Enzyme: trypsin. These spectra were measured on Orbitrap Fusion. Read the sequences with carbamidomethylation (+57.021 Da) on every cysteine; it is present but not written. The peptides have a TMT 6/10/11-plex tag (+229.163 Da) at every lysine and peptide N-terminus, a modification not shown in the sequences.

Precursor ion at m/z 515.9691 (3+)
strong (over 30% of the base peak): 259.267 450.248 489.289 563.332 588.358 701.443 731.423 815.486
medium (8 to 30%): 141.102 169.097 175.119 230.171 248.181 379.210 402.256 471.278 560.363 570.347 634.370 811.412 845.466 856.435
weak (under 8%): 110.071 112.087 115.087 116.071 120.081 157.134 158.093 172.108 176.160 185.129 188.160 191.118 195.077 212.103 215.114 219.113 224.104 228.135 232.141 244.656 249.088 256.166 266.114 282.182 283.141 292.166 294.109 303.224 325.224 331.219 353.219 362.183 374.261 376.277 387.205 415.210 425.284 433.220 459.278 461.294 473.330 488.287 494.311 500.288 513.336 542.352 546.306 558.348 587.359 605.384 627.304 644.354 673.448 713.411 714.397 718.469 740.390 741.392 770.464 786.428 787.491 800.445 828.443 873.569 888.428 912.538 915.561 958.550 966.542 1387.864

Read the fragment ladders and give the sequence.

The 3+ precursor at m/z 515.9691 corresponds to a neutral mass of 1544.885 Da.

We read the y series from the C-terminus, starting from water plus a proton (19.018):
y1 175.119: +156.101 = R
y2 232.141: +57.022 = G
y3 379.210: +147.069 = F
y4 450.248: +71.038 = A
y5 563.332: +113.084 = L/I
y6 634.370: +71.038 = A
y7 731.423: +97.053 = P
y8 845.466: +114.043 = N
y9 958.550: +113.084 = L/I
Remainder from the last y ion to MH+: 587.34 = an unresolved gap

b series, read from the N-terminus, starting from a proton (1.007):
b1 331.219: +330.212 = T with the terminal +229.16
b2 402.256: +71.037 = A
b3 489.289: +87.033 = S
b4 588.358: +99.069 = V
b5 701.443: +113.085 = L/I
b6 815.486: +114.043 = N
b7 912.538: +97.052 = P

The spectrum matches TASVINPAIAFGR, whose calculated mass is 1544.888 Da. Caveat: nothing in these steps tells L from I.

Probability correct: 99%
Ion assignments: 112.087 (Imm-R-NH3), 120.081 (Imm-F), 141.102 (int(PA-CO)), 157.134 (int(AI-CO)), 158.093 (y1-NH3), 169.097 (int(PA)), 175.119 (y1), 185.129 (int(AI)), 191.118 (int(AF-CO)), 212.103 (int(NP)), 215.114 (y2-NH3), 219.113 (int(AF)), 228.135 (int(IN)), 230.171 (cleaved tag), 232.141 (y2), 256.166 (int(AIA)), 282.182 (int(PAI)), 283.141 (int(NPA)), 303.224 (a1), 331.219 (b1), 353.219 (int(PAIA)), 362.183 (y3-NH3), 374.261 (a2), 379.210 (y3), 402.256 (b2), 433.220 (y4-NH3), 450.248 (y4), 461.294 (a3), 471.278 (b3-H2O), 489.289 (b3), 500.288 (int(PAIAF)), 546.306 (y5-NH3), 560.363 (a4), 563.332 (y5), 570.347 (b4-H2O), 588.358 (b4), 634.370 (y6), 673.448 (a5), 701.443 (b5), 714.397 (y7-NH3), 731.423 (y7), 787.491 (a6), 815.486 (b6), 828.443 (y8-NH3), 845.466 (y8), 912.538 (b7), 958.550 (y9), 966.542 (b8-NH3)